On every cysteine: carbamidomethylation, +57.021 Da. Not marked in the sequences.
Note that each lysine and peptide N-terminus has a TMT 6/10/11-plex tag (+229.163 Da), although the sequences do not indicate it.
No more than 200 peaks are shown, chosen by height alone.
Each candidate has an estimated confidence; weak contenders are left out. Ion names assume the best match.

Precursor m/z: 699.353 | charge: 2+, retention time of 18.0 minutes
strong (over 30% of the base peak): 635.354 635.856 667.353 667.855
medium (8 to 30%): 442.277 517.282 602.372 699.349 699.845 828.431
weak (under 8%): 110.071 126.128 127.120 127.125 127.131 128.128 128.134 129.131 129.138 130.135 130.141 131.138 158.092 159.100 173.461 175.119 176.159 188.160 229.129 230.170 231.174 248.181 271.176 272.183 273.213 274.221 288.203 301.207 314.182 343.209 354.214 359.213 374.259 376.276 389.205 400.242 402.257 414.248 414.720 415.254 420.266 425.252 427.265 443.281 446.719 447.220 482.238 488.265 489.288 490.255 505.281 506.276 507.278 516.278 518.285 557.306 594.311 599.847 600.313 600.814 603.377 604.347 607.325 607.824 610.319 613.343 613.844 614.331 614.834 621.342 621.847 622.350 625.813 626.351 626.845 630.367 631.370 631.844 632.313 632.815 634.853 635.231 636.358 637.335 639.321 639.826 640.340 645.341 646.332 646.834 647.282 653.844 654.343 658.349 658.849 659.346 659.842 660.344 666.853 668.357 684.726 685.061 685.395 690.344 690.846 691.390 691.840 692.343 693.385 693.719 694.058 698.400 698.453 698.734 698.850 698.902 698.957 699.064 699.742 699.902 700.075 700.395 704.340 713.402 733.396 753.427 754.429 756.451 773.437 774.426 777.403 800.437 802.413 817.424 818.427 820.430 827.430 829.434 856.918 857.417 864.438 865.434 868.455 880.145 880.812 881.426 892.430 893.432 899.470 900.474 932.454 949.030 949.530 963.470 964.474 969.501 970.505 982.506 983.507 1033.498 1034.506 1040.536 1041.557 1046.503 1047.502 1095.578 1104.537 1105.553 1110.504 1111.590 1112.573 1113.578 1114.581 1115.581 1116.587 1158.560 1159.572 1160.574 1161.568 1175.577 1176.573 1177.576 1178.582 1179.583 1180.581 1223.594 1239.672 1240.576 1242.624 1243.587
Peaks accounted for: 175.119: y(1)+ | 288.203: y(2)+ | 506.276: y(4)+ | 881.426: y(7)+ | 301.207: b(1)+ | 402.257: b(2)+ | 517.282: b(3)+ | 630.367: b(4)+ | 777.403: b(5)+ | 892.430: b(6)+ | 963.470: b(7)+ | 1110.504: b(8)+ | 1223.594: b(9)+ | 158.092: y(1)-NH3+ | 271.176: y(2)-NH3+ | 442.277: y(4)-CH4SO+ | 488.265: y(4)-H2O+ | 557.306: y(5)-CH4SO+ | 704.340: y(6)-CH4SO+ | 817.424: y(7)-CH4SO+ | 932.454: y(8)-CH4SO+ | 1033.498: y(9)-CH4SO+ | 713.402: b(5)-CH4SO+ | 828.431: b(6)-CH4SO+ | 899.470: b(7)-CH4SO+ | 1046.503: b(8)-CH4SO+ | 273.213: a(1)+ | 374.259: a(2)+ | 489.288: a(3)+ | 602.372: a(4)+ | 864.438: a(6)+ | 667.353: parent-CH4SO++ | 690.344: parent-H2O++ | 699.349: parent++ | 230.170: intact tag | 126.128: reporter | 127.120: reporter | 127.125: reporter | 127.131: reporter | 128.128: reporter | 128.134: reporter | 129.131: reporter | 129.138: reporter | 130.135: reporter | 130.141: reporter | 131.138: reporter | 231.174: intact tag M+1 | 443.281: y(4)-CH4SO+ M+1 | 507.278: y(4)+ M+1 | 518.285: b(3)+ M+1 | 603.377: a(4)+ M+1 | 631.370: b(4)+ M+1 | 667.855: parent-CH4SO++ M+1 | 668.357: parent-CH4SO++ M+2 | 690.846: parent-H2O++ M+1 | 699.845: parent++ M+1 | 818.427: y(7)-CH4SO+ M+1 | 829.434: b(6)-CH4SO+ M+1 | 865.434: a(6)+ M+1 | 893.432: b(6)+ M+1 | 900.474: b(7)-CH4SO+ M+1 | 964.474: b(7)+ M+1 | 1034.506: y(9)-CH4SO+ M+1 | 1047.502: b(8)-CH4SO+ M+1
Ranked matches:
1) ATDIM[Oxidation]DAM[Oxidation]LR (prob. 0.90)
Modifications: oxidation on M5 and oxidation on M8
Elemental formula: C54[13C]4H101N14[15N]O20S2
Calculated mass: 1396.6893 Da
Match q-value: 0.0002
Source protein: A-kinase anchor protein 3 (AKAP3, O75969)
Organism: Homo sapiens

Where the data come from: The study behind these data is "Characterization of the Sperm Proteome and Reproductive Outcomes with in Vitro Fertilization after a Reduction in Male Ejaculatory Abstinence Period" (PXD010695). Taxon: Homo sapiens. Experimental condition: material: sperm from semen; clinical group: normal. The enzyme used for digestion was trypsin. The peptide ions were fragmented by HCD; the mass spectrometer was Orbitrap Fusion.